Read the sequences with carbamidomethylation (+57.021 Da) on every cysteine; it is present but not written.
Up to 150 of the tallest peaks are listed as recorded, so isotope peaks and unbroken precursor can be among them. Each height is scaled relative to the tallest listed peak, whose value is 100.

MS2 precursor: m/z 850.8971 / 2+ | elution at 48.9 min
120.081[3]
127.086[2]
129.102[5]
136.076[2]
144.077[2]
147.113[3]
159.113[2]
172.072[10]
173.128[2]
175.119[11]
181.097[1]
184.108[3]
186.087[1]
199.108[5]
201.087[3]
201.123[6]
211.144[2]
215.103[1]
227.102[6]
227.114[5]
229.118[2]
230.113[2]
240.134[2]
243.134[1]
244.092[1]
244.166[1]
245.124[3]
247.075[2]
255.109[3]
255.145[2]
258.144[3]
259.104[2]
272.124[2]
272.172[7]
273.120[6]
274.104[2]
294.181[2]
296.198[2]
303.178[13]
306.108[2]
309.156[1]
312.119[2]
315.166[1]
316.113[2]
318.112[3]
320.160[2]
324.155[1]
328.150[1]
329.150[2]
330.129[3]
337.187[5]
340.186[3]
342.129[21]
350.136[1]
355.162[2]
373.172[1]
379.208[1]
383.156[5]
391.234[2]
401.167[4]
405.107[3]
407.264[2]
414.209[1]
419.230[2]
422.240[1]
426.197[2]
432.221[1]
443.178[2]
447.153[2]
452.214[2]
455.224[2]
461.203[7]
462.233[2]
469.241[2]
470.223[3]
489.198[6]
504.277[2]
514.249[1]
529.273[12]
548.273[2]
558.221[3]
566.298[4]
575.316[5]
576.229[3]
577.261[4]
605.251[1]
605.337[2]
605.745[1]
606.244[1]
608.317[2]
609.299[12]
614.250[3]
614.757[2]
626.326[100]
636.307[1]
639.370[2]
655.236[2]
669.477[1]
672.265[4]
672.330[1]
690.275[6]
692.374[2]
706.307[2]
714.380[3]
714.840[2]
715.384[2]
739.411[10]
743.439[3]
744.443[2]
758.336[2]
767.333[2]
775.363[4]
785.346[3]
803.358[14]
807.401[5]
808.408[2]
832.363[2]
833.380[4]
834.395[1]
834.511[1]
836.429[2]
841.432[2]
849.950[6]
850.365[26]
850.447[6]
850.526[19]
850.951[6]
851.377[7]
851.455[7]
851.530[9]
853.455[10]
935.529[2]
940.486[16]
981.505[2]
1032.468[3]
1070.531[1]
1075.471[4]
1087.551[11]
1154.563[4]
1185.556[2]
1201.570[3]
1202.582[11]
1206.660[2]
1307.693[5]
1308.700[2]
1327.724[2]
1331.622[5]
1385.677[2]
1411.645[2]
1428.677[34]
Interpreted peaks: y5+ 626.326, y12+ 1428.677, int(PED) 342.129, y8+ 940.486, y2+ 303.178, y4+ 529.273, y5-NH3+ 609.299, y1+ 175.119, y10+ 1202.582, y9+ 1087.551, y6+ 739.411, b2+ 172.072, y7+ 853.455, int(PEDFSN) 690.275, int(PE) 227.102, int(PEDF) 489.198, b3+ 273.120, int(TP) 199.108, y11+ 1331.622, b10+ 1075.471, a3+ 245.124, int(PEDFS) 576.229, b3-H2O+ 255.109, F immonium 120.081, y8-NH3++ 462.233, int(PPEQ) 452.214, int(PEQ) 355.162, y12++ 714.840, y10-NH3+ 1185.556, y5-H2O+ 608.317, y7-NH3+ 836.429, int(LP) 211.144, int(TPED) 443.178, a2+ 144.077, y12-NH3+ 1411.645, y3-H2O+ 414.209, y3+ 432.221, y9-NH3+ 1070.531, int(SNL) 315.166, int(DFS) 350.136, int(NLPP) 422.240, int(TP-H2O) 181.097, int(TPE) 328.150, int(PPE) 324.155
Best candidate: (+43.01)-GATPEDFSNLPPEQR
Assignment confidence: 0.99
Mods: carbamylation on the N-terminus
Calculated monoisotopic mass: 1699.7802 Da
Precursor mass error: -0.3 ppm
Share of listed intensity explained: 51%
Backbone bonds with an ion: 13 of 14
Taxon: Homo sapiens
Observed mass: 1699.780 Da
Order not fixed by the main ion series: G1-A2

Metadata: Species: Homo sapiens. Fragmented by HCD.